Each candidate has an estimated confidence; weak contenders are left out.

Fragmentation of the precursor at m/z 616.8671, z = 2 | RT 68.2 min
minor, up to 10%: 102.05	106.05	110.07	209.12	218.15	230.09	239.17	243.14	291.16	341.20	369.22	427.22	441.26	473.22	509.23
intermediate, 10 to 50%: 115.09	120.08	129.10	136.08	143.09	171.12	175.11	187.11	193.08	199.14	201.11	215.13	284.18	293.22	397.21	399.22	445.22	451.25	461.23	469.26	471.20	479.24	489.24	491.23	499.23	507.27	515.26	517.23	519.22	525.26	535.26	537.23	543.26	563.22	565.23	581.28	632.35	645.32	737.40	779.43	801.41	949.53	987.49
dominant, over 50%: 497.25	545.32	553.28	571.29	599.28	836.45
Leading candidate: LGLLGFAETLAK
Estimated confidence: fairly high
Formula: C58H97N13O16
Theoretical neutral mass: 1231.7176 Da
Precursor mass error: +1.6 ppm
Bonds covered: 5 of 11
Measured neutral mass: 1231.720 Da
Annotated peaks:
218.15,y2
632.35,y6
779.43,y7
836.45,y8
949.53,y9
129.10,y1-H2O
102.05,immonium E
120.08,immonium F

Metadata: The digesting enzyme was trypsin.